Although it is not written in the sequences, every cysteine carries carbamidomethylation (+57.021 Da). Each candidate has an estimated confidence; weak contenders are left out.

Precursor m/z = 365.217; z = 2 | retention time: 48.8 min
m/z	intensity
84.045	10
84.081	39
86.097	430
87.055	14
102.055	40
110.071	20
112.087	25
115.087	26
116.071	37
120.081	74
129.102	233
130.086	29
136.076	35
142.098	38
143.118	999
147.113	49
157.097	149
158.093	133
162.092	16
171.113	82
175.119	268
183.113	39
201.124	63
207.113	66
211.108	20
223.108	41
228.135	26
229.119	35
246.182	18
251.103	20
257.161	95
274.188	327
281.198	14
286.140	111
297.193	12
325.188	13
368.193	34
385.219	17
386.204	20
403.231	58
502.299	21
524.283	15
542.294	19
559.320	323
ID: GIGVEVR (confidence 0.99)
Mods: none
Chemical formula: C31H56N10O10
Share of listed intensity explained: 84%
Backbone bonds with an ion: 5 of 6
Source protein: Ribonuclease H1 N-terminal domain-containing protein (HMPREF0397_0074, D5RA39)
Residues: 82-88
Explained peaks:
* 84.045 = imm E-H2O
* 86.097 = imm L/I
* 102.055 = imm E
* 112.087 = imm R-NH3
* 129.102 = int GV-CO
* 143.118 = a2
* 157.097 = int GV
* 158.093 = y1-NH3
* 171.113 = b2
* 175.119 = y1
* 201.124 = int VE-CO
* 211.108 = int VE-H2O
* 228.135 = b3
* 229.119 = int VE
* 257.161 = y2-NH3
* 274.188 = y2
* 286.140 = int GVE
* 385.219 = y3-H2O
* 386.204 = y3-NH3
* 403.231 = y3
* 502.299 = y4
* 542.294 = y5-NH3
* 559.320 = y5

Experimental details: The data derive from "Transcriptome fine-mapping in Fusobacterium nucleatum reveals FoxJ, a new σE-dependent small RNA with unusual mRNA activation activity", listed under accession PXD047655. The sample material stems from Fusobacterium nucleatum subsp. nucleatum ATCC 23726. Experimental condition: strain: ATCC 23726; material: cells; genome: NZ_CP028109.1. Protein digestion was performed with trypsin. Which instrument and fragmentation? Orbitrap Fusion and HCD.